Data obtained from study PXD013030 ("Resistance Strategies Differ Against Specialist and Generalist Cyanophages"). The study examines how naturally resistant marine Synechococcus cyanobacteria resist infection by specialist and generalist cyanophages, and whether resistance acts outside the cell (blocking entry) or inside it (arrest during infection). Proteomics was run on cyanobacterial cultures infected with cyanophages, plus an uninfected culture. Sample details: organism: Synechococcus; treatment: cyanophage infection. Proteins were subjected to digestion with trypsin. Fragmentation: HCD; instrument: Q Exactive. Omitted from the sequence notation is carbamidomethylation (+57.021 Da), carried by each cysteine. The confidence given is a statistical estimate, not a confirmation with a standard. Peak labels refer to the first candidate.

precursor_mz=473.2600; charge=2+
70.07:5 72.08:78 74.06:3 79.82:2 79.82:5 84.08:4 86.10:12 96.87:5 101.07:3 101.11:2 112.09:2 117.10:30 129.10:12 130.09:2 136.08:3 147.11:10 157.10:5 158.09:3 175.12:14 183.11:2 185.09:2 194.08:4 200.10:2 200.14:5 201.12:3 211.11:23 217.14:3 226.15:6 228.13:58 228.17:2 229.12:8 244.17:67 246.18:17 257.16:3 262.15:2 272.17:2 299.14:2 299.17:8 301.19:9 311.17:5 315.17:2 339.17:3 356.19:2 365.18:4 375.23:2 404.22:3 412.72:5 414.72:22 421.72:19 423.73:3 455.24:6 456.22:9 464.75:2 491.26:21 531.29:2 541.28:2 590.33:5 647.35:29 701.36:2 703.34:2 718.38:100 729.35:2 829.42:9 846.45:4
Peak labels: 175.12 -> y1, 404.22 -> y3, 491.26 -> y4, 590.33 -> y5, 647.35 -> y6, 718.38 -> y7, 846.45 -> y8, 423.73 -> y8^2, 228.13 -> b2, 299.17 -> b3, 356.19 -> b4, 158.09 -> y1-NH3, 701.36 -> y7-NH3, 829.42 -> y8-NH3, 414.72 -> y8-H2O^2, 211.11 -> b2-NH3, 339.17 -> b4-NH3, 200.14 -> a2, 464.75 -> precursor-NH3^2, 129.10 -> internal GV-CO, 157.10 -> internal GV, 200.10 -> internal QA, 315.17 -> internal AGVS, 72.08 -> imm V, 74.06 -> imm T, 101.07 -> imm Q, 112.09 -> imm R-NH3
Sequences that fit:
1. VQAGVSTQR: 0.99
Calculated mass: 944.5039 Da | Matched intensity: 61% | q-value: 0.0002 | Order not shown by the fragments: T7-Q8